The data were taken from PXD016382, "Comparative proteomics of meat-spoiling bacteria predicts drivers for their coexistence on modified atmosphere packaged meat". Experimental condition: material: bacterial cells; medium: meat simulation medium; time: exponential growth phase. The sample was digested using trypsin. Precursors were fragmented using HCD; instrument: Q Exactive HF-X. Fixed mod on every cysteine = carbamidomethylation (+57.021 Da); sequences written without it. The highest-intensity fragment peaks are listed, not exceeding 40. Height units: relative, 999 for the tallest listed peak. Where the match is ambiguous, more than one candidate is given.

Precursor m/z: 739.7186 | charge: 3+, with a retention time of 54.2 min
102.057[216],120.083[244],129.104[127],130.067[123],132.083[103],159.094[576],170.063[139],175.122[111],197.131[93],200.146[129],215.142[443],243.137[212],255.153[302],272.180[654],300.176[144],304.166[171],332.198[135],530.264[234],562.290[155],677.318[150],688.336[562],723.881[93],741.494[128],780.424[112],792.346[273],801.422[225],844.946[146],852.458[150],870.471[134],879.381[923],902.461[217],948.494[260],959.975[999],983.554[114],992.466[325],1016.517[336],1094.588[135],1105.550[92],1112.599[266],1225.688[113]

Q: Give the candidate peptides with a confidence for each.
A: ELGVDKVELELLSDDTENAK - 0.99

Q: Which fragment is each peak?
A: 102.057 = a1; 129.104 = y1-H2O; 215.142 = a2; 243.137 = b2; 332.198 = y3; 562.290 = y5; 677.318 = y6; 792.346 = y7; 852.458 = b8-H2O; 870.471 = b8; 879.381 = y8; 983.554 = b9; 992.466 = y9; 1094.588 = b10-H2O; 1105.550 = y10; 1112.599 = b10; 1225.688 = b11
Likely co-fragmented peptide: WLDDEINREVFLGTPEER (3+), giving 175.122 = y1; 300.176 = b2; 304.166 = y2; 530.264 = y4; 688.336 = y6; 801.422 = y7; 948.494 = y8